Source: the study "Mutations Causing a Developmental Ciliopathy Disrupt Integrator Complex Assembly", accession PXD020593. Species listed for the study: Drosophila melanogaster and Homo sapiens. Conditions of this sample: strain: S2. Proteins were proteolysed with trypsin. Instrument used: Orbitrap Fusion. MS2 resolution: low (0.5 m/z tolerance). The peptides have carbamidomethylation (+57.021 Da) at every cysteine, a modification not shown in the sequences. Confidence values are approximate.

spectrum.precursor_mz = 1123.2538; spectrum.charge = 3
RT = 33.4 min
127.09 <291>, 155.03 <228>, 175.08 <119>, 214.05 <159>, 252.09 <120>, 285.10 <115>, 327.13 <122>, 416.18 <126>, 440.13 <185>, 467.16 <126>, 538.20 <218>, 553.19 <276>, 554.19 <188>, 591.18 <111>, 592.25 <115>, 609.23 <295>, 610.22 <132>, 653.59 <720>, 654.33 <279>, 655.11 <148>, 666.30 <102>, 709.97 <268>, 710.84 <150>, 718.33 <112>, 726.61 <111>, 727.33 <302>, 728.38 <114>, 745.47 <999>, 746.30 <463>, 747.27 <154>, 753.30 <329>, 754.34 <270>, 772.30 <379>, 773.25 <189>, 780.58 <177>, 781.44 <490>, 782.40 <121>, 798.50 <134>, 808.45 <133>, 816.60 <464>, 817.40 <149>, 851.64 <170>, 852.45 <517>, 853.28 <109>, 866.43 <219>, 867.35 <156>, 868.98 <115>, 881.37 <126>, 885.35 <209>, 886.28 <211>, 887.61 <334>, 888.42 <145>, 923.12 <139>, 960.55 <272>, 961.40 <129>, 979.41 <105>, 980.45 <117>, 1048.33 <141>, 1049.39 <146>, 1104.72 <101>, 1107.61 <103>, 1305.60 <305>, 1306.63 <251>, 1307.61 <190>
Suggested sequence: GPPGSAAAYLYQQNAAAAAAAFPTQLISLHQIR (98%)
Formula: C152H235N43O44; Calculated monoisotopic mass: 3366.7473 Da; Mass error: -2.3 ppm; Intensity explained: 51%; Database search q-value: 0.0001; Protein match: Zinc finger protein squeeze (sqz, Q9VDZ3); Location: 471-503; Organism: Drosophila melanogaster; Precursor neutral mass: 3366.740 Da; Stretches of unproven order: G1-P2, G4-A6, Q12-A15, P23-T24, Q31-I32
What each peak is:
745.47  b15 2+
653.59  y11 2+
816.60  b17 2+
772.30  b9
887.61  b19 2+
753.30  y6
1305.60  y11
727.33  y12 2+
609.23  b8
553.19  y4
1306.63  y11 isotope
155.03  b2
866.43  y7
538.20  b7
885.35  b10
773.25  b9 isotope
1048.33  b11
923.12  b20 2+
610.22  b8 isotope
467.16  b6
416.18  y3
252.09  b3
175.08  y1
868.98  y16 2+
591.18  b8-H2O
979.41  y8
1107.61  y9
666.30  y5